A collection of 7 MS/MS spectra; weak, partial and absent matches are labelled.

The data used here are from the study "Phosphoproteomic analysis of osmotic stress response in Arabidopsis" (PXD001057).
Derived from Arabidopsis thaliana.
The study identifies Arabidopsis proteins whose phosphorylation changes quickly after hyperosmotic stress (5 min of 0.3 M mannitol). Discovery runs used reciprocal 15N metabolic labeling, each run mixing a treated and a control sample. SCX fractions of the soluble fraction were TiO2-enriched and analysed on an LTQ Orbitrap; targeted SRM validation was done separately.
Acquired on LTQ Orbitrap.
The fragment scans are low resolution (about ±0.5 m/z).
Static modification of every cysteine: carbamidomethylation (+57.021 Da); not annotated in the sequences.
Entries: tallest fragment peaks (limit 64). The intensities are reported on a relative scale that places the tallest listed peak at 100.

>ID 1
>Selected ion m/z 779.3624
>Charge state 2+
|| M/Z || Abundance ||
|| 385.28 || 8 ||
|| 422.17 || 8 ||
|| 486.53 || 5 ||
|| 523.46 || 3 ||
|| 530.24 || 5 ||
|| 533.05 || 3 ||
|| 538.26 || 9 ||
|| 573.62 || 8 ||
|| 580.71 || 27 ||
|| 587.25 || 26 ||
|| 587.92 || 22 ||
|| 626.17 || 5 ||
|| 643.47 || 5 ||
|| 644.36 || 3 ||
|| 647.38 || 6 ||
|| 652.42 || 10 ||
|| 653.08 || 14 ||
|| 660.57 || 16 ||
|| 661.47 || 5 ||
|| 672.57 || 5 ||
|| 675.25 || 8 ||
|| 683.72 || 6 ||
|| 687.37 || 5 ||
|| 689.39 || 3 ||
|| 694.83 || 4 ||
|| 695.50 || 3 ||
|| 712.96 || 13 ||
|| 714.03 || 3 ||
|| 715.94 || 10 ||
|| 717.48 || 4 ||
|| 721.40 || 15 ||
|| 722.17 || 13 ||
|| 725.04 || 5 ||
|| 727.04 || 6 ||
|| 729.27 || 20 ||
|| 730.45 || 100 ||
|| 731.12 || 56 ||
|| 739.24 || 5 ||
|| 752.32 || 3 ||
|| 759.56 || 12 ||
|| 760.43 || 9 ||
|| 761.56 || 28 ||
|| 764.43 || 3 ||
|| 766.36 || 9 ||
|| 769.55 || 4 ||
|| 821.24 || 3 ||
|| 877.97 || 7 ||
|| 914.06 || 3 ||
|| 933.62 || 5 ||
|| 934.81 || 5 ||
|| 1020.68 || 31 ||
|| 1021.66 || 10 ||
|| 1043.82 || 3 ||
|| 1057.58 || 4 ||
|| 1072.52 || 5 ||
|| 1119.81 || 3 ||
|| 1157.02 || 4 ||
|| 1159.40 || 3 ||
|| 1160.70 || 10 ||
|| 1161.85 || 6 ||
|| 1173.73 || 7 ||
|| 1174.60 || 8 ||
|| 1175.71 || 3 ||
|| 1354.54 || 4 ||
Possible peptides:
1) S[+79.9663]SPSVSSSVSSTPLR | 0.50
2) SS[+79.9663]PSVSSSVSSTPLR | 0.50
Ion assignments for the leading candidate:
385.28: y3
486.53: y4
573.62: y5
660.57: y6
759.56: y7
933.62: y9
1020.68: y10
1119.81: y11
652.42: y13²⁺
538.26: b5
1072.52: b11
1173.73: b12
730.45: precursor-H3PO4²⁺
661.47: y6+i
1021.66: y10+i

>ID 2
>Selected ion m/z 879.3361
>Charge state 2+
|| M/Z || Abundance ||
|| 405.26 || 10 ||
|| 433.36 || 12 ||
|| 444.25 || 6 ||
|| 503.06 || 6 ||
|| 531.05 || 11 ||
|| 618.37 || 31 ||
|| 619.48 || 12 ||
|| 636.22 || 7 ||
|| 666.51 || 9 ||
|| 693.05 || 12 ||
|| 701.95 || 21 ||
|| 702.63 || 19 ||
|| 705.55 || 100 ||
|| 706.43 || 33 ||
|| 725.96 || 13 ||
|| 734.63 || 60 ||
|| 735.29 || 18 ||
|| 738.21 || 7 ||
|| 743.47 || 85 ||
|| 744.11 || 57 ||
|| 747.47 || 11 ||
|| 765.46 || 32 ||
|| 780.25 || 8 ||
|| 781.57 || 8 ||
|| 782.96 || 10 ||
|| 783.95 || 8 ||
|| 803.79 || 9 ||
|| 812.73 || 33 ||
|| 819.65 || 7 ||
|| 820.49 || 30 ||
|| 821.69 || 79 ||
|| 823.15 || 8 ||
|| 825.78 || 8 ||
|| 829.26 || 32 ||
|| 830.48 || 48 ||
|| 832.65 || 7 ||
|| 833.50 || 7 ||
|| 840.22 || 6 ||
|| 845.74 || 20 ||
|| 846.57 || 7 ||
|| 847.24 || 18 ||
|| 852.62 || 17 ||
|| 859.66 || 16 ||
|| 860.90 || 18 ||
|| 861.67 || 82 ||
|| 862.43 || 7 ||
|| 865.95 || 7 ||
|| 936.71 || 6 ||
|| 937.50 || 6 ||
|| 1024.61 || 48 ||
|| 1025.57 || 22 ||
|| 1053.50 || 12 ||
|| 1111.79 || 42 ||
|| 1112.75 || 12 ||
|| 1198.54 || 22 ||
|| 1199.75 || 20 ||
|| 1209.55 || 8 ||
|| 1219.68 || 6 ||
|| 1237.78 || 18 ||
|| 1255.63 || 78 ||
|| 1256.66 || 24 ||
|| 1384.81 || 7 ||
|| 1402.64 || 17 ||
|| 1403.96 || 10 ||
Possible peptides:
1) S[+79.9663]STFGSSFGDSGQEER | 0.65
2) SS[+79.9663]TFGSSFGDSGQEER | 0.30
3) SST[+79.9663]FGSSFGDSGQEER | 0.05
Ion assignments for the leading candidate:
433.36: y3
618.37: y5
705.55: y6
820.49: y7
1024.61: y9
1111.79: y10
1198.54: y11
1255.63: y12
1402.64: y13
701.95: y13²⁺
503.06: b4
734.63: b7
1053.50: b10
1384.81: y13-H2O
693.05: y13-H2O²⁺
405.26: b4-H3PO4
636.22: b7-H3PO4
830.48: precursor-H3PO4²⁺
619.48: y5+i
706.43: y6+i
1025.57: y9+i
1112.75: y10+i
1256.66: y12+i

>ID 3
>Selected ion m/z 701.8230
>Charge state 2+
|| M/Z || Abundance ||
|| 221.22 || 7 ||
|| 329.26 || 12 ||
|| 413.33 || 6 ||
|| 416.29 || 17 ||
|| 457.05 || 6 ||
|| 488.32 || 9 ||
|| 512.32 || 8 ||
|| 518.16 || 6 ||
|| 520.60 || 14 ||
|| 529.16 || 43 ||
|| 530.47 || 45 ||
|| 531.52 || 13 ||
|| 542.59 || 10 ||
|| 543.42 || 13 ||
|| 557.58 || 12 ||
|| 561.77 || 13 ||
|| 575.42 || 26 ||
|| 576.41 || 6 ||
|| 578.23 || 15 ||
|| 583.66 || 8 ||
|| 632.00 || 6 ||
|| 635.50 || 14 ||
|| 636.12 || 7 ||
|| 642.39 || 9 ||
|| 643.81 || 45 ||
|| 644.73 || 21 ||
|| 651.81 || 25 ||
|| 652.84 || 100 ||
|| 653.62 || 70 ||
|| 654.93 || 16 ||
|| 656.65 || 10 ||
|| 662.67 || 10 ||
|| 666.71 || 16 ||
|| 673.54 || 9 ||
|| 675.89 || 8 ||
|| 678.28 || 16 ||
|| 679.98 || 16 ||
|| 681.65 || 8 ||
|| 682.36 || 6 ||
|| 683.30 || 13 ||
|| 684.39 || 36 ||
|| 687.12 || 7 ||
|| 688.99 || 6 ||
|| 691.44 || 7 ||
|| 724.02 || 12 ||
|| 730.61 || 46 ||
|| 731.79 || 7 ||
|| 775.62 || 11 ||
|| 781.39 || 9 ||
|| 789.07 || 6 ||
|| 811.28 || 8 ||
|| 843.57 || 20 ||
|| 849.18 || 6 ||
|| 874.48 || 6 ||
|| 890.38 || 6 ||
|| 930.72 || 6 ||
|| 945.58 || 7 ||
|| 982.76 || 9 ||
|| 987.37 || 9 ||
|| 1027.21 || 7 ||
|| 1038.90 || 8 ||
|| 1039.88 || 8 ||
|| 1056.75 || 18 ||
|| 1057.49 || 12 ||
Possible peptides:
1) TFGS[+79.9663]SLSLNSGPR | 0.75
2) TFGSS[+79.9663]LSLNSGPR | 0.20
3) T[+79.9663]FGSSLSLNSGPR | 0.05
Ion assignments for the leading candidate:
329.26: y3
416.29: y4
530.47: y5
643.81: y6
730.61: y7
843.57: y8
930.72: y9
578.23: y11²⁺
673.54: b6
987.37: b9
512.32: y5-H2O
1056.75: y11-H3PO4
529.16: y11-H3PO4²⁺
575.42: b6-H3PO4
775.62: b8-H3PO4
1057.49: b10-NH3
221.22: a2
652.84: precursor-H3PO4²⁺
531.52: y5+i
576.41: b6-H3PO4+i
644.73: y6+i
731.79: y7+i

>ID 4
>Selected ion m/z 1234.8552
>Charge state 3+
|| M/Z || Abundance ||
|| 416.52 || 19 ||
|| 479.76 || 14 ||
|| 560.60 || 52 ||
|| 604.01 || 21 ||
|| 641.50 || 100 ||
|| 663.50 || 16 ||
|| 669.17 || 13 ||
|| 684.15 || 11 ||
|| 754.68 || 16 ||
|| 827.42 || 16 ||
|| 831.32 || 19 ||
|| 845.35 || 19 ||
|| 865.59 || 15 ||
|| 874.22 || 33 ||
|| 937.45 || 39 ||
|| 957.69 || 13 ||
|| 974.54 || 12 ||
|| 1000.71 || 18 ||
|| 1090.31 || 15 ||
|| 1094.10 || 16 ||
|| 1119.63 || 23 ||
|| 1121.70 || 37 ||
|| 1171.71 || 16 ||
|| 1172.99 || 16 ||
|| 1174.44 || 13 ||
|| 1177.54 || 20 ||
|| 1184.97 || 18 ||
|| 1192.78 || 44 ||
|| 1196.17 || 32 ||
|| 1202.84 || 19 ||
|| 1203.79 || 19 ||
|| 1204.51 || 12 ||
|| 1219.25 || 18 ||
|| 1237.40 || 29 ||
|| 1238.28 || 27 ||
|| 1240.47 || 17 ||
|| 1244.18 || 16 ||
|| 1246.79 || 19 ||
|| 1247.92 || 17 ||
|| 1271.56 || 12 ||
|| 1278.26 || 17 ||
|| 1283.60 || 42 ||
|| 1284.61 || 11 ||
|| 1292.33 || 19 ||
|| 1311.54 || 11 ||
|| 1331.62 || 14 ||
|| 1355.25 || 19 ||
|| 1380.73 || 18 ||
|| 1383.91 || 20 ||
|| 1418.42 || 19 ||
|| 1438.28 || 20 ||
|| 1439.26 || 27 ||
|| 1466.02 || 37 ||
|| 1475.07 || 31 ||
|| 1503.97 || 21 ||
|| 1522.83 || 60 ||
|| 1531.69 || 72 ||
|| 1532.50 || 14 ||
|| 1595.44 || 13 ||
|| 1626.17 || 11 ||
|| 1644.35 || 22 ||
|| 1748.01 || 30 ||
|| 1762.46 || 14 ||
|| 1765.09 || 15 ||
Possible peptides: unknown

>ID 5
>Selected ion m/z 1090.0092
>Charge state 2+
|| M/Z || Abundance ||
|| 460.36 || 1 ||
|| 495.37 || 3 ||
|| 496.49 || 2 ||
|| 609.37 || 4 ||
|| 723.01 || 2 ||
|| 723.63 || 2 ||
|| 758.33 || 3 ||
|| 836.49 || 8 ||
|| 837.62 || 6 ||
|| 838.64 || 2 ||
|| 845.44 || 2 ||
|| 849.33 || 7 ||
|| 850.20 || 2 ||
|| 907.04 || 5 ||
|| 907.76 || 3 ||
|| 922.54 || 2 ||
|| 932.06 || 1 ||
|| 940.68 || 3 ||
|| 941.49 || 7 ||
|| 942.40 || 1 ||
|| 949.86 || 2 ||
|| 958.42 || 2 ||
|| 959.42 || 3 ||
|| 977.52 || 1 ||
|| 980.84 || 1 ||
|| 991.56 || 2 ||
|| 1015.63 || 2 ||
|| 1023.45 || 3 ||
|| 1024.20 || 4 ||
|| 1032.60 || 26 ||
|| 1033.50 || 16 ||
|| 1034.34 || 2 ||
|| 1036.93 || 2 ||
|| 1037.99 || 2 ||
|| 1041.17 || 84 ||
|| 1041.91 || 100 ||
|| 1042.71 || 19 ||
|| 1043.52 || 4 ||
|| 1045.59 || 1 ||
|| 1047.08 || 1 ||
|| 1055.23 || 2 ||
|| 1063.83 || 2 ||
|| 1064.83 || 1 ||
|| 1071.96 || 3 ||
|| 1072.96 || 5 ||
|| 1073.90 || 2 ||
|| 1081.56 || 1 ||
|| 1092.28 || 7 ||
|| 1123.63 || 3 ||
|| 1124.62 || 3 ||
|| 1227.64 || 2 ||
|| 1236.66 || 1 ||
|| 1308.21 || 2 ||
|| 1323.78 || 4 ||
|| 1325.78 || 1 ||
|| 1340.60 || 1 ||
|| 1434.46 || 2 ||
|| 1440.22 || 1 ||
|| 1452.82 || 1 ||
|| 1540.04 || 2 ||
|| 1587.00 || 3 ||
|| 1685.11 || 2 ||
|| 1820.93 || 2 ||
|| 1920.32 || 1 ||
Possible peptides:
1) SIS[+79.9663]DASSQSLSSILNNPHGGK | 0.50
2) S[+79.9663]ISDASSQSLSSILNNPHGGK | 0.30
3) SISDAS[+79.9663]SQSLSSILNNPHGGK | 0.10
4) SISDASS[+79.9663]QSLSSILNNPHGGK | 0.05
Ion assignments for the leading candidate:
495.37: y5
609.37: y6
836.49: y8
1123.63: y11
1323.78: y13
758.33: b8-H3PO4
845.44: b9-H3PO4
958.42: b10-H3PO4
1045.59: b11-H3PO4
1587.00: b16-H3PO4
1820.93: b18-H3PO4
1041.17: precursor-H3PO4²⁺
837.62: y8+i

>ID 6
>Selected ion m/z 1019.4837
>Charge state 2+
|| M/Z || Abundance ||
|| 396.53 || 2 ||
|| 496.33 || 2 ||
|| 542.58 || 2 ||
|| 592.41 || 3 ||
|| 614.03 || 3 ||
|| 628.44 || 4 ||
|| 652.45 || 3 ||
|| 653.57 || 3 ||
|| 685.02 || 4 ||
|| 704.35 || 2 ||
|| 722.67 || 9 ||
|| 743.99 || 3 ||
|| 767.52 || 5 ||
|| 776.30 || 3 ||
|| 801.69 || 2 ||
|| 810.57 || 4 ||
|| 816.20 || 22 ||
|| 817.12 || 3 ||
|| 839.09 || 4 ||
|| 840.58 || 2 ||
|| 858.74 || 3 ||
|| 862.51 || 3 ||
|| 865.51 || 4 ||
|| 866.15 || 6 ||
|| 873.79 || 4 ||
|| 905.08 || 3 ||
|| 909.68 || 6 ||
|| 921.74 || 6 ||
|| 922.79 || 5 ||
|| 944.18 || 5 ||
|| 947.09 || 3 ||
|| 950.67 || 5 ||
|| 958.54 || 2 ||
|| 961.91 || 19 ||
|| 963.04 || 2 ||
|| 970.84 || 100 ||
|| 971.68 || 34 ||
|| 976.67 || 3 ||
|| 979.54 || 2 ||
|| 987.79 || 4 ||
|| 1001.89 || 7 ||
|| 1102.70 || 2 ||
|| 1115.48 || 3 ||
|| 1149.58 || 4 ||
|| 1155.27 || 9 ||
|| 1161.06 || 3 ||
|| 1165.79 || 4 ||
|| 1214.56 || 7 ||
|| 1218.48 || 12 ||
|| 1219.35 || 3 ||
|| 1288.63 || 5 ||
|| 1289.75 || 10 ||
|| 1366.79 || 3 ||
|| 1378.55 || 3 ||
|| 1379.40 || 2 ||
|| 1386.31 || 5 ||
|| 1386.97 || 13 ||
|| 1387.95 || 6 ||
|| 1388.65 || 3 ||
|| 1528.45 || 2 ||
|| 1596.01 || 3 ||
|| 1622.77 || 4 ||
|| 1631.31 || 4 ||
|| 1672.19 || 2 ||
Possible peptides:
1) VPLPSSAPASELS[+79.9663]PEAYSR | 0.85
Ion assignments:
496.33: y4
722.67: y6
1218.48: y10
1289.75: y11
1386.97: y12
652.45: b7
1149.58: b12
704.35: y6-H2O
767.52: y15-H3PO4²⁺
816.20: y16-H3PO4²⁺ or y15²⁺
970.84: precursor-H3PO4²⁺
1219.35: y10+i
1387.95: y12+i

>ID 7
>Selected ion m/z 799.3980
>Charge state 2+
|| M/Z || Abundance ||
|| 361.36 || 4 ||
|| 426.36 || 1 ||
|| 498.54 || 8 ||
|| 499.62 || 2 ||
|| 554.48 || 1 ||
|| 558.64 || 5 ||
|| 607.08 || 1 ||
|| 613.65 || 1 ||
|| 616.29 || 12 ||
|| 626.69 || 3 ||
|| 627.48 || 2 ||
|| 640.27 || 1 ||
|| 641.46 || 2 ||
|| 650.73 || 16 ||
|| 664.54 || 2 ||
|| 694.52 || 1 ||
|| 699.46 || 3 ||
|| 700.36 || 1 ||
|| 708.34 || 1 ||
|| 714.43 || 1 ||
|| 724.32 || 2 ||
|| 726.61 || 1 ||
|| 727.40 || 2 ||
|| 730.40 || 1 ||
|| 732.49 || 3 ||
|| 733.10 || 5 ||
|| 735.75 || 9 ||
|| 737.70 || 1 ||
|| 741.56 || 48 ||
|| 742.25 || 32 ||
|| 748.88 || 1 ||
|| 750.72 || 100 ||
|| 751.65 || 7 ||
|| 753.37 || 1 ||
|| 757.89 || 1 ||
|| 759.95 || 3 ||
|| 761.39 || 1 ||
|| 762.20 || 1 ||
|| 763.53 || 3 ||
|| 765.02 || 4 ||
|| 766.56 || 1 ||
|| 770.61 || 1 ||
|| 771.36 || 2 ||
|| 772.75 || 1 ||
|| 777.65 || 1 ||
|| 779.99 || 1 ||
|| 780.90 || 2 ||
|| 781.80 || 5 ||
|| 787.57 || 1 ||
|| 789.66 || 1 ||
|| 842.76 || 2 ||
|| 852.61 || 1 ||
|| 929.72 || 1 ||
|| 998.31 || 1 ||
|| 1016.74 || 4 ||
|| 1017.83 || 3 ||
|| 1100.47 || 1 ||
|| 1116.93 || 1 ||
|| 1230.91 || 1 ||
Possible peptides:
1) LSS[+79.9663]DVSSSEKPILR | 0.85
2) LS[+79.9663]SDVSSSEKPILR | 0.05
Ion assignments for the leading candidate:
498.54: y4
626.69: y5
1016.74: y9
558.64: y10²⁺
616.29: y11²⁺
699.46: y12²⁺
650.73: y12-H3PO4²⁺
641.46: a6
750.72: precursor-H3PO4²⁺
499.62: y4+i